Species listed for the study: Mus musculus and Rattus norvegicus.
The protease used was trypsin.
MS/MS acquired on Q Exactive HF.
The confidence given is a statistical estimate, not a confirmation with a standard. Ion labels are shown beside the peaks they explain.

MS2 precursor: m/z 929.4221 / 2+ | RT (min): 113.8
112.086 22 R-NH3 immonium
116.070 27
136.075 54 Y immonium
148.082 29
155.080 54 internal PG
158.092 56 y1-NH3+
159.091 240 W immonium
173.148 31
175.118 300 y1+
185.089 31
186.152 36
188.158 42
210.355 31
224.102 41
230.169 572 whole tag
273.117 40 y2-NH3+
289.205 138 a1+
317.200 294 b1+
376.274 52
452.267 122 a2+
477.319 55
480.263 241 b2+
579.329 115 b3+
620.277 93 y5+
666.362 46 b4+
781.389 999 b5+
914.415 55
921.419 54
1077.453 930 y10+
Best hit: [TMT6plex]-SYVSDPGSSESGWDR
Confidence: confident
PTMs: a TMT 6/10/11-plex tag on the N-terminus
Formula: C76[13C]4H117N20[15N]O30
Mass error: -4.5 ppm
Share of listed intensity explained: 90%
Backbone bonds with an ion: 7 of 14
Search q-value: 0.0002
Protein match: Complex I assembly factor TIMMDC1, mitochondrial (Timmdc1, Q6AY94)
Organism: Rattus norvegicus